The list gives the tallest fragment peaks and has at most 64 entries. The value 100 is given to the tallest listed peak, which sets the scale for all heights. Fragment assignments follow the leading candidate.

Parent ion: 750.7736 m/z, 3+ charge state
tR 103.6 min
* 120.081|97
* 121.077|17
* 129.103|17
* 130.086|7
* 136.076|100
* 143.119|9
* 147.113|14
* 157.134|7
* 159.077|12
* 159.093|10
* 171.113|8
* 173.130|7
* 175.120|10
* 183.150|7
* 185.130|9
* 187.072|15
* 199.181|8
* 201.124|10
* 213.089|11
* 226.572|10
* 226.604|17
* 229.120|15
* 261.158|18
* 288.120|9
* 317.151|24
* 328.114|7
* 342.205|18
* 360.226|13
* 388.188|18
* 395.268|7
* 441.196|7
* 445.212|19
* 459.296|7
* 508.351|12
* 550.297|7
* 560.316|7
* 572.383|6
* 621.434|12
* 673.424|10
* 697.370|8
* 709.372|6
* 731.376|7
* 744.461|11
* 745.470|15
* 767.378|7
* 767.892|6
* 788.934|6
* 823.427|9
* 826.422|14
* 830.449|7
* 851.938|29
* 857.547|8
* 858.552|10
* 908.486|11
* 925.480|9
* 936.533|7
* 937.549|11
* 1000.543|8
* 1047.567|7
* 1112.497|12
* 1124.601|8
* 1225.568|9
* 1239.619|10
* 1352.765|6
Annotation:
* 147.113 = y1
* 261.158 = y2
* 360.226 = y3
* 459.296 = y4
* 572.383 = y5
* 673.424 = y6
* 744.461 = y7
* 857.547 = y8
* 395.268 = b4
* 508.351 = b5
* 621.434 = b6
* 936.533 = b9
* 129.103 = y1-H2O
* 130.086 = y1-NH3
Top hit: APLLIIAEDVTGEALATLVVNK (high)
Monoisotopic mass: 2249.2882 Da; Mass error: +4.8 ppm; Intensity explained: 17%; Bonds covered: 12 of 21; Measured neutral mass: 2249.299 Da; Stretches of unproven order: A1-L4, A7-D9, V10-A14

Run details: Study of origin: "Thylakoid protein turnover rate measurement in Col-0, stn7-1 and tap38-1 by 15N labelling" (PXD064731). Sample from Arabidopsis thaliana. Recorded for this sample: strain: Col-0; genotype: wild type; treatment: 15N metabolic labelling. Digestion of the proteins employed trypsin. Acquired on Orbitrap Exploris 240 with HCD.